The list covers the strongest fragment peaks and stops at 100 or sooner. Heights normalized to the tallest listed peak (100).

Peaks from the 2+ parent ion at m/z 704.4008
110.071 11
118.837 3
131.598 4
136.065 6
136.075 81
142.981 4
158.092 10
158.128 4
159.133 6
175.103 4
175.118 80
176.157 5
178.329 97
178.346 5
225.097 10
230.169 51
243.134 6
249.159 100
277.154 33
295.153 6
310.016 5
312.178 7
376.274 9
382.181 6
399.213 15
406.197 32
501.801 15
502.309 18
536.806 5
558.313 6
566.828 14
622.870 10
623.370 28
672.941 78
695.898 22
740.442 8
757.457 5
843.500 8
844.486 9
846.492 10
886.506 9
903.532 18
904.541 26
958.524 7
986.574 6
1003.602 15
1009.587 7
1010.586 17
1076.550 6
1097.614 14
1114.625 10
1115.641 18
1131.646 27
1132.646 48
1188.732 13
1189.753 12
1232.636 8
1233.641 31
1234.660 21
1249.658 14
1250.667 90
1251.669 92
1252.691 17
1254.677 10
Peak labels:
m/z 175.118: y1
m/z 312.178: y2
m/z 399.213: y3
m/z 903.532: y5
m/z 501.801: y6++
m/z 1131.646: y7
m/z 622.870: y8++
m/z 277.154: b2
m/z 406.197: b3
m/z 1009.587: b6
m/z 158.092: y1-NH3
m/z 295.153: y2-NH3
m/z 382.181: y3-NH3
m/z 886.506: y5-NH3
m/z 1114.625: y7-NH3
m/z 249.159: a2
m/z 110.071: immonium H
m/z 136.075: immonium Y
m/z 230.169: cleaved tag
Top candidate: YIEVFK[TMT6plex]SHR
Conf.: 99%
Chemical formula: C63[13C]4H103N16[15N]O16 | Theoretical neutral mass: 1406.7873 Da | Mass error: -0.2 ppm | Bonds covered: 7 of 8 | Source protein: Heterogeneous nuclear ribonucleoprotein F (HNRNPF, P52597) | Position in protein: 82-90 | Taxon: Homo sapiens

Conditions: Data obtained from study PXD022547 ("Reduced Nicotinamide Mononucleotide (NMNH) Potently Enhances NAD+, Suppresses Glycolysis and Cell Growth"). This sample is of Homo sapiens origin. The sample: material: cultured cells. Cleaved with trypsin. Data were collected with HCD fragmentation on Orbitrap Fusion Lumos.